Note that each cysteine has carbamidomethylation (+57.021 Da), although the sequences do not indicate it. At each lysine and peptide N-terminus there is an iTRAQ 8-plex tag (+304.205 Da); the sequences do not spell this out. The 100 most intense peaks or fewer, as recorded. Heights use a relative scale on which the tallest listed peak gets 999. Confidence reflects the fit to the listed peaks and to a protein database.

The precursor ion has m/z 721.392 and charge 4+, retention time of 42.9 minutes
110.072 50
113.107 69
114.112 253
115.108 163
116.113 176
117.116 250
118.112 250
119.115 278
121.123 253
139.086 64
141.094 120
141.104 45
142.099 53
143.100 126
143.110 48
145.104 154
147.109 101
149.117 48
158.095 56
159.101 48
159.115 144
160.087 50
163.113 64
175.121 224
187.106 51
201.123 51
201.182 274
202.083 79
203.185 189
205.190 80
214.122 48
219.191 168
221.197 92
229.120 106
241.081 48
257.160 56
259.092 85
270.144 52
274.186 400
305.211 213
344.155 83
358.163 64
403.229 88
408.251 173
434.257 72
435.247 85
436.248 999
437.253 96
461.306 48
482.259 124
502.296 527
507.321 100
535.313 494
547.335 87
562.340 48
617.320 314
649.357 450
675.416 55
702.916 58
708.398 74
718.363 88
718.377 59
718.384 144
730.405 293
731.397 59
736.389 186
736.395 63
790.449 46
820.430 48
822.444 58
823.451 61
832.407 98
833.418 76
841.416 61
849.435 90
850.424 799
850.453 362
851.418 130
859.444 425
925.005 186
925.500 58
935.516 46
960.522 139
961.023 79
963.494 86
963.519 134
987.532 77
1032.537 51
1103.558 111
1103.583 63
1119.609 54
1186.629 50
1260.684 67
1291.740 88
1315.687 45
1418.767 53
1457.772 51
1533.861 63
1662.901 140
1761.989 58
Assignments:
ion	m/z
y(1)	175.121
y(2)	274.186
y(3)	403.229
y(4)	502.296
y(5)	617.320
y(6)	730.405
y(7)	859.444
y(8)	1291.740
y(9)^2+	702.916
y(10)	1533.861
y(11)	1662.901
y(12)	1761.989
y(13)^2+	925.005
y(14)^2+	960.522
b(1)	436.248
b(2)	535.313
b(3)	649.357
b(4)	736.395
b(5)	850.453
b(6)	963.519
y(1)-17	158.095
y(2)-17	257.160
y(11)-17^2+	823.451
b(4)-18	718.384
b(5)-18	832.407
b(8)-18	1103.583
a(1)	408.251
a(2)	507.321
a(4)	708.398
a(5)	822.444
a(6)	935.516
internal SV	187.106
internal NS	202.083
internal EE-18	241.081
internal EE	259.092
tag ion	305.211
reporter ion	113.107
reporter ion	114.112
reporter ion	115.108
reporter ion	116.113
reporter ion	117.116
reporter ion	118.112
reporter ion	119.115
reporter ion	121.123
b(1) 13C	437.253
y(13)^2+ 13C	925.500
y(14)^2+ 13C	961.023
Top hit: MVNSNLASVEELKEIDVEVR
Probability correct: 99%
Share of listed intensity explained: 63%
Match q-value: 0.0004
Protein: Pyruvate dehydrogenase E1 component subunit alpha, somatic form, mitochondrial (Pdha1, P35486)
Measured neutral mass: 2881.539 Da
Order not fixed by the main ion series: none

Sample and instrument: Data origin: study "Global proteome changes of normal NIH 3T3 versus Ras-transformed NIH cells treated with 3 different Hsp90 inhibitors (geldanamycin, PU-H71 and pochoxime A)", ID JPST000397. The sample was prepared from Mus musculus. Conditions of this sample: material: cultured fibroblast cells; time: 24 h treatment; medium: DMEM with 10% fetal bovine serum; mixed in run: normal NIH-3T3 and Ras-transformed NIH-3T3 cells treated with vehicle (DMSO), geldanamycin, PU-H71 or pochoxime A. For digestion, trypsin was used. Analysis was carried out on TripleTOF 5600.